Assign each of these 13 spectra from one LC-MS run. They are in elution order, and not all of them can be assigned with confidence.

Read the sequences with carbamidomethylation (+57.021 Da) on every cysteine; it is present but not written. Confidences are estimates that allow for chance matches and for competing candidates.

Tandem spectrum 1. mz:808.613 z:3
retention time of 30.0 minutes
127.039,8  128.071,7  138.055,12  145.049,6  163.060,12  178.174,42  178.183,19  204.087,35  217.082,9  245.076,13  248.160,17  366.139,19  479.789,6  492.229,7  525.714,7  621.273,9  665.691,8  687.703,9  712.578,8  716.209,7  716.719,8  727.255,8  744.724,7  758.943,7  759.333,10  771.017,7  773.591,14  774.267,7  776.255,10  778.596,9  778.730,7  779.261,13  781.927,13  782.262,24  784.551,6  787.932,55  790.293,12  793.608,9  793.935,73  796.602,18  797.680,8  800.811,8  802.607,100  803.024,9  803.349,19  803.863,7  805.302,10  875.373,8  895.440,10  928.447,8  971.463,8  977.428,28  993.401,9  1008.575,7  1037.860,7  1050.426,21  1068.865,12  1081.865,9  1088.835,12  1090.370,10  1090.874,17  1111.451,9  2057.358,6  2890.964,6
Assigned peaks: 248.160 [y2 +TK], 492.229 [y4 +ED], 621.273 [y5 +E], 993.401 [y9], 1050.426 [y10 +G], 525.714 [y10++], 1090.370 [y19++], 727.255 [y19+++], 245.076 [b2 +DE], 687.703 [b11++], 716.209 [b12++ +G], 744.724 [b13++ +G], 1088.835 [b19++], 1037.860 [y18-H2O++], 1081.865 [y19-NH3++], 217.082 [a2], 802.607 [parent-H2O+++], 1090.874 [y19++ isotope]
Putative peptide: DESEDTKEEEEGGEGEEEDTK with an iron(III) ion in place of three protons (+52.911 Da); the site is not settled (confidence 0.40); else another sequence or form (confidence 0.60)

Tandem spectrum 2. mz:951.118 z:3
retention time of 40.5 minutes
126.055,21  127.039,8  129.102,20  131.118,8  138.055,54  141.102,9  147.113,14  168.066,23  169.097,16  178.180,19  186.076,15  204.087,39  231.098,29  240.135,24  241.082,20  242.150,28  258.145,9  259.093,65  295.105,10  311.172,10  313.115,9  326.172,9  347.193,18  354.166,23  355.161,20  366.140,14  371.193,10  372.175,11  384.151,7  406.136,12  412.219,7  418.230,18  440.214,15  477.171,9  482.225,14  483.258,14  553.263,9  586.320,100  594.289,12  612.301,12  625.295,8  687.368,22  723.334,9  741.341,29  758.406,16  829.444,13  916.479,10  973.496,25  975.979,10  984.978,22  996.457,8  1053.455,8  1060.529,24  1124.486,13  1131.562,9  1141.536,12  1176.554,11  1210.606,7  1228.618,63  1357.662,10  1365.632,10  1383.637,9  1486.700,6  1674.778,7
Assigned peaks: 147.113 [y1 +K], 347.193 [y3 +AE], 418.230 [y4 +A], 586.320 [y6 +PA], 687.368 [y7 +T], 758.406 [y8 +A], 829.444 [y9 +A], 916.479 [y10 +S], 973.496 [y11 +G], 1060.529 [y12 +S], 1131.562 [y13 +A], 1228.618 [y14 +P], 1357.662 [y15 +E], 1486.700 [y16 +E], 984.978 [y21++], 1176.554 [y26++], 259.093 [b2 +EE], 372.175 [b3 +L], 1365.632 [b14], 129.102 [y1-H2O], 258.145 [y2-H2O], 371.193 [y8-NH3++], 1210.606 [y14-H2O], 975.979 [y21-H2O++], 241.082 [b2-H2O], 354.166 [b3-H2O], 482.225 [b4-H2O], 553.263 [b5-H2O], 231.098 [a2], 141.102 [int(AP-CO)], 169.097 [int(AP)], 240.135 [int(APA)], 242.150 [int(LQ)], 311.172 [int(APAA)], 313.115 [int(AN[Ammonia-loss]GS)], 355.161 [int(PAAD)], 440.214 [int(PAAAE)], 483.258 [int(PAADK)], 612.301 [int(PAADKE)]
Putative peptide: EELQAN[Ammonia-loss]GSAPAADKEEPASGSAATPAAAEK (confidence 0.70); else another sequence or form (confidence 0.30)

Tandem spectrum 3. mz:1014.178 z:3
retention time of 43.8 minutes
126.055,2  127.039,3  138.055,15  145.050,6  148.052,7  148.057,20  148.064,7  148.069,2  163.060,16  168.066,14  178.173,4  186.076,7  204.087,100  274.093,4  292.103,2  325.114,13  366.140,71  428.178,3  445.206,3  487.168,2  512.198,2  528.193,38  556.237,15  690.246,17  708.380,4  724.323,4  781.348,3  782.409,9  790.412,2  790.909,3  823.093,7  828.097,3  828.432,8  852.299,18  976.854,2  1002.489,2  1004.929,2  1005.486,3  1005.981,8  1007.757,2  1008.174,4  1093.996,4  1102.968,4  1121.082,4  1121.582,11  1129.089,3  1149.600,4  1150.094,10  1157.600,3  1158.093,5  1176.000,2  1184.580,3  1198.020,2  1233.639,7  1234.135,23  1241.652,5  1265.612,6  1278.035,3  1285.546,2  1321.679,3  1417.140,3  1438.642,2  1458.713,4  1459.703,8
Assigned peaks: 708.380 [y7], 782.409 [y16++], 1121.082 [y22++], 1149.600 [y23++ +G], 1233.639 [y25++ +PA], 445.206 [b4], 1005.486 [b20++], 428.178 [b4-NH3], 556.237 [b5-H2O], 724.323 [b7-H2O], 781.348 [b8-H2O], 1458.713 [b14-H2O], 1459.703 [b14-NH3], 1008.174 [parent-NH3+++], 1005.981 [b20++ isotope], 1121.582 [y22++ isotope], 1150.094 [y23++ isotope], 1234.135 [y25++ isotope]
Putative peptide: QTSQQ[Deamidated]PAGPPAQQRPPPQGGPPQPGPGPQR at M+1 (confidence 0.15); else QTSQQ[Deamidated]PAGPPAQQ[Deamidated]RPPPQGGPPQPGPGPQR (confidence 0.15); else QTSQQ[Deamidated]PAGPPAQ[Deamidated]QRPPPQGGPPQPGPGPQR (confidence 0.10); else QTSQQ[Deamidated]PAGPPAQQRPPPQ[Deamidated]GGPPQPGPGPQR (confidence 0.05); else another sequence or form (confidence 0.55)

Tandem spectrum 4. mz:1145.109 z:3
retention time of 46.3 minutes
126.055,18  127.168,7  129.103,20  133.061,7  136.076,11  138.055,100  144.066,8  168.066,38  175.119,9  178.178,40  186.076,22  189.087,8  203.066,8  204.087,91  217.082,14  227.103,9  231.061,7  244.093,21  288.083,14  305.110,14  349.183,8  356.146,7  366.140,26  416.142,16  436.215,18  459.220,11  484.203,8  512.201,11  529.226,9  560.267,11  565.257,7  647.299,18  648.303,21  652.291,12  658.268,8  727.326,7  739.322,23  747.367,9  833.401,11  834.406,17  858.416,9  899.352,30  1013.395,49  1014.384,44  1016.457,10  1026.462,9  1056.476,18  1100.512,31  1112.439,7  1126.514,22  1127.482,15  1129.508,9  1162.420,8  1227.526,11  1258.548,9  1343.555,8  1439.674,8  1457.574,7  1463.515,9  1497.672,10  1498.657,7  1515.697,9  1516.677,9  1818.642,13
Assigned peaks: 175.119 [y1 +R], 349.183 [y3 +SS], 436.215 [y4 +S], 565.257 [y5 +E], 652.291 [y6 +S], 739.322 [y7 +S], 899.352 [y8 +C], 1014.384 [y9 +N[Deamidated]], 1457.574 [y13], 217.082 [b2 +SE], 189.087 [a2], 136.076 [immonium Y]
Putative peptide: SESDYSDGDNDSINSTSNSNDTIN[Deamidated]CSSESSSR at M+1 (confidence 0.35); else SESDYSDGDNDSIN[Deamidated]STSNSNDTIN[Deamidated]CSSESSSR (confidence 0.10); else SESDYSDGDN[Deamidated]DSINSTSNSNDTIN[Deamidated]CSSESSSR (confidence 0.10); else SESDYSDGDN[Deamidated]DSLNSTSNSNDTIN[Deamidated]CSSESSSR (confidence 0.10); else another sequence or form (confidence 0.35)

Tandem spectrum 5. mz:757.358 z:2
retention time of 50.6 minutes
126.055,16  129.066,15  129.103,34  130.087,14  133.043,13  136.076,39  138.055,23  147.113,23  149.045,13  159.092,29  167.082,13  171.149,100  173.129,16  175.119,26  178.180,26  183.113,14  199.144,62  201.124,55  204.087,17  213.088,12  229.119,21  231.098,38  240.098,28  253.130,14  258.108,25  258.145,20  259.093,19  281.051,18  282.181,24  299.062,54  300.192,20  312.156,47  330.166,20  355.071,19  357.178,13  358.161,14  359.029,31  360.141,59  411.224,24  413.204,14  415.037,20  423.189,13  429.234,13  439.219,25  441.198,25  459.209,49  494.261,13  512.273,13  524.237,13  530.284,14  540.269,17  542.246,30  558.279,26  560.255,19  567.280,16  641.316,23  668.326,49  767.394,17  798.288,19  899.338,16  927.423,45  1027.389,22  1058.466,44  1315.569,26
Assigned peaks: 147.113 [y1 +K], 439.219 [y3 +YQ[Deamidated]], 567.280 [y4 +Q], 668.326 [y5 +T], 767.394 [y6 +V], 927.423 [y7 +C], 1058.466 [y8 +M], 1315.569 [y10 +EQ], 199.144 [b2 +VV], 129.103 [y1-H2O], 130.087 [y1-NH3], 258.145 [y2-H2O], 171.149 [a2], 300.192 [a3], 357.178 [int(VEQ)], 133.043 [immonium C(cam)], 136.076 [immonium Y]
Putative peptide: VVEQMCVTQYQ[Deamidated]K (confidence 0.95)

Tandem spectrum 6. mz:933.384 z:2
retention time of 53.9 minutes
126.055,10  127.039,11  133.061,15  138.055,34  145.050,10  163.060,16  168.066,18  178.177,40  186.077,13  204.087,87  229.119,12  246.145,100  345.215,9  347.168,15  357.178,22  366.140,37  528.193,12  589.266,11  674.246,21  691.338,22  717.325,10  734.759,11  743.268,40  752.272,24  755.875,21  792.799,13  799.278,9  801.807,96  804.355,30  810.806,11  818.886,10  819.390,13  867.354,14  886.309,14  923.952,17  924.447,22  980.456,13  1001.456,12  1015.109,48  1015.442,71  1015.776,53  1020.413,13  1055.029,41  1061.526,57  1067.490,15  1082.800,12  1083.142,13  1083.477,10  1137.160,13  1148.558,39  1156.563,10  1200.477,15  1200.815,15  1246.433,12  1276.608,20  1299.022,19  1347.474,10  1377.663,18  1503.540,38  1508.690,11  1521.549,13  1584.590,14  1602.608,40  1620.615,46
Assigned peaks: 133.061 [y1 +N], 246.145 [y2 +I], 345.215 [y3 +V], 980.456 [y10], 1067.490 [y11 +S], 799.278 [b6], 886.309 [b7 +S], 1246.433 [b11], 1347.474 [b12 +T], 1521.549 [b14 +SS], 1620.615 [b15 +V], 229.119 [y2-NH3], 1503.540 [b14-H2O], 1602.608 [b15-H2O]
Putative peptide: METYCNSGSTDTSSVIN (confidence 0.90)

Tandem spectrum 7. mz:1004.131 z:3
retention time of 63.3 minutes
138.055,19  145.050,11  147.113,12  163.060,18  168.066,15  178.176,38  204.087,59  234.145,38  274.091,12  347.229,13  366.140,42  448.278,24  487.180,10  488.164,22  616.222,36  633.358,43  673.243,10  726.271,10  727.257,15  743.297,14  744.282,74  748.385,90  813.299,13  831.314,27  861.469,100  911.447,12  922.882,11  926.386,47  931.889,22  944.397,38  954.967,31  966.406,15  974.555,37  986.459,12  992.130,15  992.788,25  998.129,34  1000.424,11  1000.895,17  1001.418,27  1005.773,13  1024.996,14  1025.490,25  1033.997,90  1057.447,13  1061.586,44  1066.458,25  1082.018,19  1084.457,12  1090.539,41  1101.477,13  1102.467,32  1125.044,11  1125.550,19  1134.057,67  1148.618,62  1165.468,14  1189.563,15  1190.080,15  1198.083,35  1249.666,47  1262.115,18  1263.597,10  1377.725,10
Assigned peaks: 147.113 [y1 +K], 234.145 [y2 +S], 347.229 [y3 +L], 448.278 [y4 +T], 633.358 [y6 +GQ], 748.385 [y7 +D], 861.469 [y8 +I], 974.555 [y9 +L], 1061.586 [y10 +S], 1148.618 [y11 +S], 1249.666 [y12 +T], 1377.725 [y13 +Q], 911.447 [y17++], 954.967 [y18++ +S], 1033.997 [y20++ +GT], 1090.539 [y21++ +L], 1134.057 [y22++ +S], 1198.083 [y24++ +GA], 1262.115 [y25++ +Q], 488.164 [b4], 616.222 [b5 +Q], 673.243 [b6 +G], 744.282 [b7 +A], 831.314 [b8 +S], 944.397 [b9 +L], 1001.418 [b10 +G], 1102.467 [b11 +T], 1024.996 [y20-H2O++], 1025.490 [y20-NH3++], 1082.018 [y21-NH3++], 1125.044 [y22-H2O++], 1125.550 [y22-NH3++], 1189.563 [y24-NH3++], 726.271 [b7-H2O], 727.257 [b7-NH3], 813.299 [b8-H2O], 926.386 [b9-H2O], 1084.457 [b11-H2O], 998.129 [parent-H2O+++]
Putative peptide: DDQ[Deamidated]QQGASLGTSQDNSQTSSLIDGQTLSK (confidence 0.55); else DDQQ[Deamidated]QGASLGTSQDNSQTSSLIDGQTLSK (confidence 0.35); else DDQQQ[Deamidated]GASLGTSQDNSQTSSLIDGQTLSK (confidence 0.05)
Localization is not certain.

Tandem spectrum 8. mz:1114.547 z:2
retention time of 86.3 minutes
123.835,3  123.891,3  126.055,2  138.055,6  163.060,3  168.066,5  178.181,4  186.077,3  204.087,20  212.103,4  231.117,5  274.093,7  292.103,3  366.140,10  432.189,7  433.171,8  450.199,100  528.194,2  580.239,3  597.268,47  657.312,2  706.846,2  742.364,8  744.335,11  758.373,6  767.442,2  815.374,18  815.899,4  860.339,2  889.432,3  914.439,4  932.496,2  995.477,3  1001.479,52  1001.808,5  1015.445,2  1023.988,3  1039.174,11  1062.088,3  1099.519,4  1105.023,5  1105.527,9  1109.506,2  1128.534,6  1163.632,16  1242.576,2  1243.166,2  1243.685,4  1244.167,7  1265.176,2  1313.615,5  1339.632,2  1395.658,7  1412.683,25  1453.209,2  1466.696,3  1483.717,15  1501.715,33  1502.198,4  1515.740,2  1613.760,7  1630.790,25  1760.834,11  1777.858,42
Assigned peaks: none
Putative peptide: none found

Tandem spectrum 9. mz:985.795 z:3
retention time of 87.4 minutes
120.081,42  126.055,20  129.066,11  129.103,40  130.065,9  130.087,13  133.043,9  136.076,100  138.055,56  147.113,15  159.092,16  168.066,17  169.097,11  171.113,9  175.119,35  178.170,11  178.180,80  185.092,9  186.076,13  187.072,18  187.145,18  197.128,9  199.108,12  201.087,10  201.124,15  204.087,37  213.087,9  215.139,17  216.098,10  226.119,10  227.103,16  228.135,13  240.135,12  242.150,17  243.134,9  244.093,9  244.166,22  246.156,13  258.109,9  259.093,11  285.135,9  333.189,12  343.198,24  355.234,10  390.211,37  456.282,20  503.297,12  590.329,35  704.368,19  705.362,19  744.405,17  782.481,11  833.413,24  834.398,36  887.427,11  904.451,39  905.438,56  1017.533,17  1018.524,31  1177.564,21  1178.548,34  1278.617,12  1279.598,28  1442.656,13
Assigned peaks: 175.119 [y1 +R], 246.156 [y2 +A], 333.189 [y3 +S], 390.211 [y4 +G], 503.297 [y5 +L], 590.329 [y6 +S], 705.362 [y7 +N[Deamidated]], 834.398 [y8 +E], 905.438 [y9 +A], 1018.524 [y10 +L], 1178.548 [y11 +C], 1279.598 [y12 +T], 1442.656 [y13 +Y], 215.139 [b2 +TL], 343.198 [b3 +Q], 456.282 [b4 +L], 782.481 [b7 +LNV], 887.427 [y9-H2O], 197.128 [b2-H2O], 187.145 [a2], 171.113 [int(LG)], 187.072 [int(GE)], 201.087 [int(AE)], 201.124 [int(SL)], 216.098 [int(GSA)], 228.135 [int(LN)], 242.150 [int(LQ)], 259.093 [int(EE)], 355.234 [int(LQL)], 133.043 [immonium C(cam)], 136.076 [immonium Y]
Putative peptide: TLQLLNVGEEDDGEYTCLAEN[Deamidated]SLGSAR (confidence 0.75); else TLQLLNVGEEDDGEYTCLAENSLGSAR at M+1 (confidence 0.10); else another sequence or form (confidence 0.15)
The extra dalton could be deamidation or an isotope peak.

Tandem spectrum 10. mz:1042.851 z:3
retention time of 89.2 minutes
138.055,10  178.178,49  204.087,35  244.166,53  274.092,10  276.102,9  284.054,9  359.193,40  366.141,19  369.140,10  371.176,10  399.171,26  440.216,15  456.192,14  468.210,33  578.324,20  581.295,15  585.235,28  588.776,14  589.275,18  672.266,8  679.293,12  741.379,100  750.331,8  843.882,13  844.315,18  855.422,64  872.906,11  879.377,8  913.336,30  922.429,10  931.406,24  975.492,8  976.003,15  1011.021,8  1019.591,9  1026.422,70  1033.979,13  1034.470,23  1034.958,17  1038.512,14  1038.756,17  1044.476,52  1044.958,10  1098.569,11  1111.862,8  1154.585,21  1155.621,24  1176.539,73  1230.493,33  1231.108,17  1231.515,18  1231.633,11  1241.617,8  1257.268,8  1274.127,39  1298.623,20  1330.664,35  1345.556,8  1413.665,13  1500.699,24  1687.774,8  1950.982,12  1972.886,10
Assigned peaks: 679.293 [y5], 750.331 [y6 +A], 879.377 [y7 +E], 1176.539 [y10 +PTV], 588.776 [y10++], 931.406 [b8], 589.275 [y10++ isotope]
Putative peptide: EEVPEEAFPGAAAPLLTQVPTVEAPEM[Oxidation]MR at M+1 (confidence 0.30); else EEVPEEAFPGAAAPLLTQVPTVEAPEMM[Oxidation]R at M+1 (confidence 0.25); else another sequence or form (confidence 0.45)
Localization is not certain.

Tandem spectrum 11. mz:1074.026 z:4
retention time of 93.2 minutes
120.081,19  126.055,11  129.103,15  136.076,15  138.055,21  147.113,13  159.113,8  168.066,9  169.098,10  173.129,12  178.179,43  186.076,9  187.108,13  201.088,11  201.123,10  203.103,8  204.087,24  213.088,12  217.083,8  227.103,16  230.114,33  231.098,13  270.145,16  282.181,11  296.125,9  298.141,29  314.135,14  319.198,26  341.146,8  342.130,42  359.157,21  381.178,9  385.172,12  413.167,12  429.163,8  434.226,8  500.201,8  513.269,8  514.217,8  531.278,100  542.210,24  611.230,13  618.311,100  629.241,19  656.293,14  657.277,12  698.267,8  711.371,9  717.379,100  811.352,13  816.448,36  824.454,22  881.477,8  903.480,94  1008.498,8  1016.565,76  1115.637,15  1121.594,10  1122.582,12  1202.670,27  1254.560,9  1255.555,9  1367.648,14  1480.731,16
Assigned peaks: 147.113 [y1 +K], 319.198 [y3 +TA], 434.226 [y4 +D], 531.278 [y5 +P], 618.311 [y6 +S], 717.379 [y7 +V], 816.448 [y8 +V], 903.480 [y9 +S], 1016.565 [y10 +L], 1115.637 [y11 +V], 1202.670 [y12 +S], 230.114 [b2 +TQ], 359.157 [b3 +E], 656.293 [b6 +PAE], 1254.560 [b11], 1367.648 [b12 +L], 1480.731 [b13 +L], 129.103 [y1-H2O], 201.123 [y2-NH3], 513.269 [y5-H2O], 213.088 [b2-NH3], 341.146 [b3-H2O], 342.130 [b3-NH3], 159.113 [int(SV-CO)], 169.098 [int(PA)], 187.108 [int(SV)], 201.088 [int(AE)], 217.083 [int(TD)], 227.103 [int(EP)], 296.125 [int(SPE-H2O)], 298.141 [int(EPA)], 314.135 [int(SPE)], 385.172 [int(PDTA)], 413.167 [int(PEDA)], 429.163 [int(SPED)], 542.210 [int(PEDAE)], 629.241 [int(PEDAES)], 120.081 [immonium F], 1255.555 [b11 isotope]
Putative peptide: TQEPAEPQ[Deamidated]KDELLGFTDQSFSPEDAESLSVLSVVSPDTAK (confidence 0.75); else another sequence or form (confidence 0.25)

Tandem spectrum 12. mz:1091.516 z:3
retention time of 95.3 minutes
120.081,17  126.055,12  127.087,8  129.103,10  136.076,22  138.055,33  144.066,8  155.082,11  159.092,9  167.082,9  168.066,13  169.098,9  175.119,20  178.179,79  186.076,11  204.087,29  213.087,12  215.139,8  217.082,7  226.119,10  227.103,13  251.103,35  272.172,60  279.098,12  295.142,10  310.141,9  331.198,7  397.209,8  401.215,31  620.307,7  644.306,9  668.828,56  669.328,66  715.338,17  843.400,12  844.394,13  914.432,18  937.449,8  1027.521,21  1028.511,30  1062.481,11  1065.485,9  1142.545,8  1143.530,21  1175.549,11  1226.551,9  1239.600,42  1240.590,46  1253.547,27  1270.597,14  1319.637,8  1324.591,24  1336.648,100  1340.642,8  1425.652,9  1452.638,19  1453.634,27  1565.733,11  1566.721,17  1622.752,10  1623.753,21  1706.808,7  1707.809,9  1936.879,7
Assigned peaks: 175.119 [y1 +R], 272.172 [y2 +P], 401.215 [y3 +E], 644.306 [y5 +QD], 715.338 [y6 +A], 843.400 [y7 +Q], 914.432 [y8 +A], 1027.521 [y9 +L], 1142.545 [y10 +D], 1239.600 [y11 +P], 620.307 [y11++], 1336.648 [y12 +P], 668.828 [y12++], 1706.808 [y16], 279.098 [b2 +DY], 1253.547 [b10], 1324.591 [b11 +A], 1452.638 [b12 +Q], 1565.733 [b13 +L], 1622.752 [b14 +G], 1065.485 [b19++], 1319.637 [y12-NH3], 1270.597 [b23-NH3++], 251.103 [a2], 127.087 [int(GP-CO)], 155.082 [int(GP)], 213.087 [int(PD)], 217.082 [int(SQ[Deamidated])], 227.103 [int(Q[Deamidated]P)], 310.141 [int(PPD)], 397.209 [int(PDLA)], 120.081 [immonium F], 136.076 [immonium Y], 669.328 [y12++ isotope], 1453.634 [b12 isotope], 1623.753 [b14 isotope], 1707.809 [y16 isotope]
Putative peptide: DYLGDFIEHYAQLGPSQ[Deamidated]PPDLAQAQDEPR at M+1 (confidence 0.70); else DYLGDFIEHYAQ[Deamidated]LGPSQPPDLAQAQDEPR at M+1 (confidence 0.15); else another sequence or form (confidence 0.15)

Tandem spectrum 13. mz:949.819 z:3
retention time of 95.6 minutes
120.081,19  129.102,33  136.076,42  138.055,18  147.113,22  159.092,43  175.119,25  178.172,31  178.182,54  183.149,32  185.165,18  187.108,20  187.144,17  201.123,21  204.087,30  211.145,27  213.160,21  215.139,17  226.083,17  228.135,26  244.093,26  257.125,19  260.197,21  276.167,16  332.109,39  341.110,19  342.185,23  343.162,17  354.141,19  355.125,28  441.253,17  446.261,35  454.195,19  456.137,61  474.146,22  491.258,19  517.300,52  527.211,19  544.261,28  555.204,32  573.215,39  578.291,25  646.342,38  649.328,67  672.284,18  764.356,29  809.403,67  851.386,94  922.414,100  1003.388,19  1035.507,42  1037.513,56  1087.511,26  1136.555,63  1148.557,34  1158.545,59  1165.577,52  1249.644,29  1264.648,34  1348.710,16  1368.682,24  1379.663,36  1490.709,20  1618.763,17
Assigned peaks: 175.119 [y1 +R], 276.167 [y2 +T], 491.258 [y4 +SQ], 578.291 [y5 +S], 649.328 [y6 +A], 764.356 [y7 +D], 851.386 [y8 +S], 1035.507 [y10 +LA], 1136.555 [y11 +T], 1249.644 [y12 +I], 1348.710 [y13 +V], 213.160 [b2 +LV], 1087.511 [b9], 1158.545 [b10 +A], 1368.682 [b12 +PI], 185.165 [a2], 342.185 [int(PIM)], 441.253 [int(PIMV)], 159.092 [immonium W]
Putative peptide: LVWQ[Deamidated]QSSQEAPIMVITLASDASSQTR (confidence 0.40); else LVWQQ[Deamidated]SSQEAPIMVITLASDASSQTR (confidence 0.35); else LVWQQSSQ[Deamidated]EAPIMVITLASDASSQTR (confidence 0.20)
Localization is not certain.

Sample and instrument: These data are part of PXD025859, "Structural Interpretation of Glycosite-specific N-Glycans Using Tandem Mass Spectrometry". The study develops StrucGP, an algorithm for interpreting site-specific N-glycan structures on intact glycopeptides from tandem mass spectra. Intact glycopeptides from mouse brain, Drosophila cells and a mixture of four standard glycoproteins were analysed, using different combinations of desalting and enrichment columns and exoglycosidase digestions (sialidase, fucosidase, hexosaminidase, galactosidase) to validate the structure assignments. Conditions of this sample: organism: Mus musculus; material: brain; treatment: hexosaminidase. Proteolysis was carried out with trypsin. Recorded with HCD fragmentation (instrument: Orbitrap Fusion Lumos).